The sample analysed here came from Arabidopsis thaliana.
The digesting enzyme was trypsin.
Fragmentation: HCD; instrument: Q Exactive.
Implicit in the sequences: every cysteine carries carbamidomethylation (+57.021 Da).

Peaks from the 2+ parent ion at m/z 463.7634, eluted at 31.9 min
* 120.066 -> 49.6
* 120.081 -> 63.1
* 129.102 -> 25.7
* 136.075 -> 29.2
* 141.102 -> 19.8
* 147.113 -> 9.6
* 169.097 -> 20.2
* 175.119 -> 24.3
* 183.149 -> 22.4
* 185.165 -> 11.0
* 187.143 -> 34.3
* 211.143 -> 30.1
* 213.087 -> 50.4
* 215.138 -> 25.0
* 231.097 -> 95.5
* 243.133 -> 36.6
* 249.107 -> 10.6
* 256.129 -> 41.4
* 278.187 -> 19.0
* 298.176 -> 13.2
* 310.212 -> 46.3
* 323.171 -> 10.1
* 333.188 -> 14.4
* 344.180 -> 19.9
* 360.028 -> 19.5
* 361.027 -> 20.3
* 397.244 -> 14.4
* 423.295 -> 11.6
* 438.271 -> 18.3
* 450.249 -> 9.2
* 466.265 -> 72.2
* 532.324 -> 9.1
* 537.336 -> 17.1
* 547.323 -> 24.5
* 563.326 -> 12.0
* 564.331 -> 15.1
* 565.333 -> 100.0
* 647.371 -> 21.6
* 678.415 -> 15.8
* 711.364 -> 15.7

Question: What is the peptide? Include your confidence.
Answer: PASPIVLET
Probability: 99%

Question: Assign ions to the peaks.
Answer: 120.066: y(1), 249.107: y(2), 169.097: b(2), 256.129: b(3), 466.265: b(5), 565.333: b(6), 678.415: b(7), 231.097: y(2)-H2O, 344.180: y(3)-H2O, 547.323: b(6)-H2O, 141.102: a(2), 438.271: a(5), 537.336: a(6), 183.149: int(PI-CO), 211.143: int(PI), 215.138: int(LE-CO), 243.133: int(LE), 298.176: int(SPI), 310.212: int(PIV), 397.244: int(SPIV), 423.295: int(PIVL)

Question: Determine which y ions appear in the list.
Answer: y1 and y2.

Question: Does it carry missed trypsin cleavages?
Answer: There are none.

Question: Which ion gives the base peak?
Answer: m/z 565.333 corresponds to b(6), i.e. the first 6 residues (PASPIV), charge 1+.

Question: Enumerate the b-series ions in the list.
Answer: b2, b3, b5, b6 and b7.